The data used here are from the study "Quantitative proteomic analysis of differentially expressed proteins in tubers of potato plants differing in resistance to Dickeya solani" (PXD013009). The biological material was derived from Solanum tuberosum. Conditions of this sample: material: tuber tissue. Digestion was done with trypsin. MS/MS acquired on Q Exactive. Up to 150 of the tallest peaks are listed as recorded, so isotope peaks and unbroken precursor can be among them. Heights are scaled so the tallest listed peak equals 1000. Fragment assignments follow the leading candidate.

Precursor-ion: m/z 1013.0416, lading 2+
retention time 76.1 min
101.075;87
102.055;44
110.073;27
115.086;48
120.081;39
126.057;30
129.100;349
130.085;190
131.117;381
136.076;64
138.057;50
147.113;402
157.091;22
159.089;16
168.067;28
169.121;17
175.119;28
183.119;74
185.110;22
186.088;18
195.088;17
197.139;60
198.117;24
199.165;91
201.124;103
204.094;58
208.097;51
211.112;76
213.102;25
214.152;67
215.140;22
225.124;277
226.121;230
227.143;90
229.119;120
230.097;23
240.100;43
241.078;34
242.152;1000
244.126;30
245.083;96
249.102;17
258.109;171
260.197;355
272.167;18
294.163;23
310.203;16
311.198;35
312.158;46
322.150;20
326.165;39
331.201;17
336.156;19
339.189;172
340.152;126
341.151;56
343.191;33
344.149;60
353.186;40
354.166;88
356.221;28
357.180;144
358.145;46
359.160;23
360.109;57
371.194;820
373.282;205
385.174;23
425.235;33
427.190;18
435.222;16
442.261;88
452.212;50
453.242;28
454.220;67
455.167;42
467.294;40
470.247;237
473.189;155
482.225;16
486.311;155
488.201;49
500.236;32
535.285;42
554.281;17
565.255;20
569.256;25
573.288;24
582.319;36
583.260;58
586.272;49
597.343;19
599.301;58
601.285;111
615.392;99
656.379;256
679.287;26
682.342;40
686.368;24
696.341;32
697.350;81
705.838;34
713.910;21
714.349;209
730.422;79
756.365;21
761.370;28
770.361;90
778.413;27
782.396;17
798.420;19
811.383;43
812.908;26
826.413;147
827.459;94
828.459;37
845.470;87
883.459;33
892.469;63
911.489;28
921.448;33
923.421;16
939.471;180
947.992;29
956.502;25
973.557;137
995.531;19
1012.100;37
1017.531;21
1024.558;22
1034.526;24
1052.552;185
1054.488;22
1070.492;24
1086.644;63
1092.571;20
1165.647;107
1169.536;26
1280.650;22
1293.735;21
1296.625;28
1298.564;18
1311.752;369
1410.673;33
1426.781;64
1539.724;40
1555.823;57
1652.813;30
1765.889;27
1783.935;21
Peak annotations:
  147.113 y(1)
  260.197 y(2)
  373.282 y(3)
  845.470 y(7)
  973.557 y(8)
  1086.644 y(9)
  1311.752 y(11)
  656.379 y(11)++
  1426.781 y(12)
  1555.823 y(13)
  778.413 y(13)++
  1783.935 y(15)
  892.469 y(15)++
  956.502 y(16)++
  242.152 b(2)
  371.194 b(3)
  599.301 b(5)
  811.383 b(7)
  1410.673 b(12)
  705.838 b(12)++
  1539.724 b(13)
  770.361 b(13)++
  1652.813 b(14)
  1765.889 b(15)
  130.085 y(1)-NH3
  827.459 y(7)-H2O
  1293.735 y(11)-H2O
  947.992 y(16)-NH3++
  225.124 b(2)-NH3
  353.186 b(3)-H2O
  354.166 b(3)-NH3
  1034.526 b(9)-H2O
  214.152 a(2)
  201.124 internal EV-CO
  229.119 internal EV
  240.100 internal QE-H2O
  258.109 internal QE
  356.221 internal EIL
  357.180 internal QEV
  467.294 internal PQIK
  473.189 internal EVED
  488.201 internal KDDE
  697.350 internal PQIKDD
  102.055 immonium E
  828.459 y(7)-H2O 13C
Match: LQEVEDPQIKDDEILIK - 99%
Neutral mass: 2024.069 Da